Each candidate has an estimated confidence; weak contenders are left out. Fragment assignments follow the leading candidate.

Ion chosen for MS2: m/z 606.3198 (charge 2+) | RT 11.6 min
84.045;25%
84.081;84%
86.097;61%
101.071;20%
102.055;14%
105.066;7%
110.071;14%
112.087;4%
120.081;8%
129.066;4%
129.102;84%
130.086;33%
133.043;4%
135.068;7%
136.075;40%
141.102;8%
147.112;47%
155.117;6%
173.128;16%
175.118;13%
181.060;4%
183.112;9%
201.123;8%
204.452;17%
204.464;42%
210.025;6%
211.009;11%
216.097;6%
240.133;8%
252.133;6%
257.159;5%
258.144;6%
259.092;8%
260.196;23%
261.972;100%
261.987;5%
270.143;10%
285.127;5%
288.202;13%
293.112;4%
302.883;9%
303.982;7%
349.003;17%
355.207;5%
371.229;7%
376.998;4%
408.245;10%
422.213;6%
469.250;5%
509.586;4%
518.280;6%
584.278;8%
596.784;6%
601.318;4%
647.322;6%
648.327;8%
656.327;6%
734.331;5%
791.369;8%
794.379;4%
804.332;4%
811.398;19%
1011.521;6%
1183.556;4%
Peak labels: 147.112 (y1 +K); 355.207 (y3 +HA); 469.250 (y4 +N); 584.278 (y5 +D); 811.398 (y7 +NL); 1011.521 (y9 +SL); 201.123 (b2 +LS); 129.102 (y1-H2O); 130.086 (y1-NH3); 794.379 (y7-NH3); 183.112 (b2-H2O); 270.143 (b3-H2O); 173.128 (a2); 84.081 (imm. K-NH3); 86.097 (imm. L/I); 110.071 (imm. H)
Proposed sequence: LSSLNLDNHAK [confident]
Calculated monoisotopic mass: 1210.6306 Da
Precursor mass error: -4.6 ppm
Intensity explained: 43%
Bonds covered: 6 of 10
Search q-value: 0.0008
Protein: Small ribosomal subunit protein mS35 (Mrps35, Q8BJZ4)
Residues: 174-184
Organism: Mus musculus
Precursor neutral mass: 1210.625 Da

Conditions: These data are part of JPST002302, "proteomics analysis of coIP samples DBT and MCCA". The analysed material came from Mus musculus. Sample conditions: genotype: wild type; treatment: anti-MCCA antibody pull-down. The digest was prepared with trypsin. For these measurements the instrument was Q Exactive and fragmentation was done by HCD.